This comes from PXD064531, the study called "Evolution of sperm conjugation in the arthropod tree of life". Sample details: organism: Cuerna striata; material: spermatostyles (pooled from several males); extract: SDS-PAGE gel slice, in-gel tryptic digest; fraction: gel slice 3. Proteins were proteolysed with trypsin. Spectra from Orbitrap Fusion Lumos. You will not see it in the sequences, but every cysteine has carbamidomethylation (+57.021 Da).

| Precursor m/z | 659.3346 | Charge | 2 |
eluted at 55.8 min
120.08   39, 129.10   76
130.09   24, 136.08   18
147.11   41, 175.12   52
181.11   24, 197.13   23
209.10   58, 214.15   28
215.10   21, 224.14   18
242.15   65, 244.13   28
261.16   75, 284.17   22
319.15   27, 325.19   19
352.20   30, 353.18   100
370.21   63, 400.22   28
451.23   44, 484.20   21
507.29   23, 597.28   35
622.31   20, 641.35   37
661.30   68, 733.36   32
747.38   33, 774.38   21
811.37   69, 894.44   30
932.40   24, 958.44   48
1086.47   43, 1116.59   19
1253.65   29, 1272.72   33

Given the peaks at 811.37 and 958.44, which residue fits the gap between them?
Delta = 147.07; match: phenylalanine (F) (residue mass 147.07).

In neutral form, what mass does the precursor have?
The calculation (m/z − 1.00728) × 2 returns 1316.655 Da.

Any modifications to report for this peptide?
Yes, the peptide carries oxidation on M4.

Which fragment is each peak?
147.11 → y1
261.16 → y2
507.29 → y4
622.31 → y5
209.10 → b2
484.20 → b4
597.28 → b5
811.37 → b7
958.44 → b8
129.10 → y1-H2O
130.09 → y1-NH3
244.13 → y2-NH3
1116.59 → y10-CH4SO
319.15 → b3-H2O
747.38 → b7-CH4SO
894.44 → b8-CH4SO
181.11 → a2

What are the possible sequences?
HAQM(+15.99)LVDFVNK (prob. 99%)

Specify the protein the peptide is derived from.
Ferritin (g.12091, A0A1B6F4S7, Cuerna arida), residues 115 to 125.

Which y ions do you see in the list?
y1, y2, y4 and y5.

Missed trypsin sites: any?
Missed sites: 0.